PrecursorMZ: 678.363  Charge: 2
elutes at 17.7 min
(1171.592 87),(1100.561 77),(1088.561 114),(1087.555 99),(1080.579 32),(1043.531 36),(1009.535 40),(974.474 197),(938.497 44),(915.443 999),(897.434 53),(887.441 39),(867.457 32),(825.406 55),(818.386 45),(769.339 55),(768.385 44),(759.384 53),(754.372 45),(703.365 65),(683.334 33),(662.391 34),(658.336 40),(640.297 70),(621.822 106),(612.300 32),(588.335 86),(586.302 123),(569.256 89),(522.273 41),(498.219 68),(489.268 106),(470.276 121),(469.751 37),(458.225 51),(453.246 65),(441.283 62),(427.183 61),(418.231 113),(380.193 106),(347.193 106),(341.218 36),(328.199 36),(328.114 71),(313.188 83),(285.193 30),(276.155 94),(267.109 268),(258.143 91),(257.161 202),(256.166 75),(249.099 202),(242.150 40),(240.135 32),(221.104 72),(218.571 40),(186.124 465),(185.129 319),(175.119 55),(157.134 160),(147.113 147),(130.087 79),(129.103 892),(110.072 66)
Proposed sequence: LAAGKPDDVAAAEK
Match probability: 0.99
Mods: none
Calculated mass: 1354.7092 Da
Bonds covered: 13 of 13
Measured neutral mass: 1354.711 Da
Peak labels: y1 147.11, y2 276.16, y3 347.19, y4 418.23, y5 489.27, y6 588.34, y7 703.37, y8 818.39, y9 915.44, y9(2+) 458.23, y10 1043.53, y10(2+) 522.27, y11 1100.56, y12 1171.59, y12(2+) 586.30, y13(2+) 621.82, b2 185.13, b3 256.17, b4 313.19, b5 441.28, b8 768.39, b9 867.46, b10 938.50, b10(2+) 469.75, b11 1009.54, b12 1080.58, y1-18 129.10, y1-17 130.09, y2-18 258.14, y9-18 897.43, a2 157.13, a4 285.19, int. GK 186.12, int. VAA 242.15, int. AGK 257.16, int. PDD 328.11, int. AAGK 328.20, int. PDDV 427.18, int. PDDVA 498.22, int. PDDVAA 569.26
Looks chimeric with: EHISQTGMPPTR, charge 2, m/z 677.33; its peaks: y1 175.12, b2 267.11, b3 380.19, y4 470.28, y6 658.34, y7 759.38, y8 887.44, y9 974.47, y10 1087.56

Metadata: Proteolysis was carried out with trypsin. Spectra from Q Exactive.